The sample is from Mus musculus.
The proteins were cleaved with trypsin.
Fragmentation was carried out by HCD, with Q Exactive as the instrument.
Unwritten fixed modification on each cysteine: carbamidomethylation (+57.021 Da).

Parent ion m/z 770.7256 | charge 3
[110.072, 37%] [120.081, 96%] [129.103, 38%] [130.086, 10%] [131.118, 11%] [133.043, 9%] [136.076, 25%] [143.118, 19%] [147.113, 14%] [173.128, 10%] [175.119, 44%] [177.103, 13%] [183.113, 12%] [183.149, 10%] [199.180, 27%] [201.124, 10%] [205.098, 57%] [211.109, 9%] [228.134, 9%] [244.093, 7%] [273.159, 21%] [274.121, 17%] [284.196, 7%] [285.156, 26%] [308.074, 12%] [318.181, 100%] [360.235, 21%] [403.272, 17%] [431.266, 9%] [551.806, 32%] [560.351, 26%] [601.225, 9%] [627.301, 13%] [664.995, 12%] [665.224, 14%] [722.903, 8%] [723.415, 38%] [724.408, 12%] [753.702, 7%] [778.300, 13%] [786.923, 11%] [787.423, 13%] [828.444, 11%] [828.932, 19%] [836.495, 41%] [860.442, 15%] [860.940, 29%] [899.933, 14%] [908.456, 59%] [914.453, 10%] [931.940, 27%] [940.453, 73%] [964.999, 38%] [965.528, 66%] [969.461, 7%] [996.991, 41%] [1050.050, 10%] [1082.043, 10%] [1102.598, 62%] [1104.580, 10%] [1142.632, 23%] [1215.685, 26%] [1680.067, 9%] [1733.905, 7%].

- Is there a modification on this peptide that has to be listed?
  The answer is yes: oxidation on M6.

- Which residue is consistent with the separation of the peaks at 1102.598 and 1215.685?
  The difference is 113.087, which corresponds to leucine or isoleucine (L/I), residue mass 113.084.

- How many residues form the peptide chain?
  Residues: 19.

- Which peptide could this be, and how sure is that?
  FGIICM[+15.9949]EDLIHEIYTVGKR
Match probability: 0.99

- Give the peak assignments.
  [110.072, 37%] [Imm-H] [120.081, 96%] [Imm-F] [129.103, 38%] [n/a] [130.086, 10%] [n/a] [131.118, 11%] [n/a] [133.043, 9%] [Imm-C(cam)] [136.076, 25%] [Imm-Y] [143.118, 19%] [n/a] [147.113, 14%] [n/a] [173.128, 10%] [int. TV-CO] [175.119, 44%] [y1] [177.103, 13%] [a2] [183.113, 12%] [int. TV-H2O] [183.149, 10%] [n/a] [199.180, 27%] [n/a] [201.124, 10%] [int. TV] [205.098, 57%] [b2] [211.109, 9%] [n/a] [228.134, 9%] [n/a] [244.093, 7%] [n/a] [273.159, 21%] [n/a] [274.121, 17%] [int. IC] [284.196, 7%] [int. GII] [285.156, 26%] [n/a] [308.074, 12%] [int. CM[+15.9949]] [318.181, 100%] [b3] [360.235, 21%] [y3] [403.272, 17%] [a4] [431.266, 9%] [b4] [551.806, 32%] [y9++] [560.351, 26%] [y5] [601.225, 9%] [n/a] [627.301, 13%] [n/a] [664.995, 12%] [n/a] [665.224, 14%] [n/a] [722.903, 8%] [n/a] [723.415, 38%] [y6] [724.408, 12%] [n/a] [753.702, 7%] [n/a] [778.300, 13%] [n/a] [786.923, 11%] [y13++] [787.423, 13%] [y13++ isotope] [828.444, 11%] [y14-CH4SO++] [828.932, 19%] [n/a] [836.495, 41%] [y7] [860.442, 15%] [y14++] [860.940, 29%] [y14++ isotope] [899.933, 14%] [n/a] [908.456, 59%] [y15-CH4SO++] [914.453, 10%] [n/a] [931.940, 27%] [y15-NH3++] [940.453, 73%] [y15++] [964.999, 38%] [y16-CH4SO++] [965.528, 66%] [y8] [969.461, 7%] [n/a] [996.991, 41%] [y16++] [1050.050, 10%] [y18-CH4SO++] [1082.043, 10%] [y18++] [1102.598, 62%] [y9] [1104.580, 10%] [n/a] [1142.632, 23%] [n/a] [1215.685, 26%] [y10] [1680.067, 9%] [n/a] [1733.905, 7%] [n/a].

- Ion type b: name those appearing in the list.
  b2, b3 and b4.

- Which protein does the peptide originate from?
  Large ribosomal subunit protein uL30 (Rpl7, P14148), residues 204 to 222.

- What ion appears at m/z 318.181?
  The m/z 318.181 peak is b3, meaning the first 3 residues (FGI), charge 1+.

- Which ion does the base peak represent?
  m/z 318.181 is b3: the first 3 residues (FGI), charge 1+.